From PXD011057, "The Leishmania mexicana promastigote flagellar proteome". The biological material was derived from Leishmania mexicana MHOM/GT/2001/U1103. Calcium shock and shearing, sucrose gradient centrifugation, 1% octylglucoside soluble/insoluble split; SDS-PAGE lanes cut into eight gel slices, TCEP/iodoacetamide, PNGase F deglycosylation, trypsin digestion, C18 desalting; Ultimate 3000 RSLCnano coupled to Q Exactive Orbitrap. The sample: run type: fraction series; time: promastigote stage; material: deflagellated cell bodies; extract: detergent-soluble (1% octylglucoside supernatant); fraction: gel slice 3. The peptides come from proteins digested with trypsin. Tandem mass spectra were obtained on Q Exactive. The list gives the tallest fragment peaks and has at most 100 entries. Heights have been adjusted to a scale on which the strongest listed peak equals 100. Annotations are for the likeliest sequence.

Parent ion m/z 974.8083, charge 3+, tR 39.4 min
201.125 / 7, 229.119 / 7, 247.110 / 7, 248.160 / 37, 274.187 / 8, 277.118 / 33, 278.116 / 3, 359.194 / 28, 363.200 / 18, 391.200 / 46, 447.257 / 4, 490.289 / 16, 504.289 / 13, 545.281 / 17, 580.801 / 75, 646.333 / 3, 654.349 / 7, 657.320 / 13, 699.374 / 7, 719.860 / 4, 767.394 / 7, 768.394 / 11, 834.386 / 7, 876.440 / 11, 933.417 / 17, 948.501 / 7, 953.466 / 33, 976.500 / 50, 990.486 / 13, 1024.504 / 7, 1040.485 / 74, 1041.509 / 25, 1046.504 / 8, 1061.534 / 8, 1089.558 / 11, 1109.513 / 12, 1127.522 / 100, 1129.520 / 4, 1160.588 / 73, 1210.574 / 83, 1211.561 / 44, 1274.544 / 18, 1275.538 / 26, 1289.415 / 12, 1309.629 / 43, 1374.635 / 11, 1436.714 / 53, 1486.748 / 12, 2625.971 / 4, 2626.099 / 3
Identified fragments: y2 at 248.160 | y4 at 490.289 | y6 at 767.394 | y8 at 953.466 | y9 at 1040.485 | y10 at 1127.522 | y11 at 1274.544 | b4 at 391.200 | b5 at 504.289 | b8 at 876.440 | b10 at 1089.558 | b10++ at 545.281 | b11 at 1160.588 | b11++ at 580.801 | b13 at 1436.714 | y3-H2O at 359.194 | y10-H2O at 1109.513 | y12-CH4SO at 1309.629 | a4 at 363.200 | int. EV-CO at 201.125 | int. EV at 229.119 | int. VM(+15.99) at 247.110 | int. FE at 277.118 | int. NY at 278.116 | y11 iso1 at 1275.538
Shortlist: {"VAGYIKDEVNAFEIVM(+15.99)SSGENYLETK": "98%"}
PTMs: oxidation on M16
Theoretical neutral mass: 2921.4005 Da
Precursor error: +0.9 ppm
Intensity explained: 67%
Bond coverage: 13 of 25
Source protein: isoleucine--tRNA ligase (LMXM_36_5620, E9ATZ6)
Residues: 897-922
Species: Leishmania mexicana
Order not shown by the fragments: V1-Y4, K6-E8, V9-N10, F12-E13, I14-V15, G19-E20, N21-Y22, L23-E24, T25-K26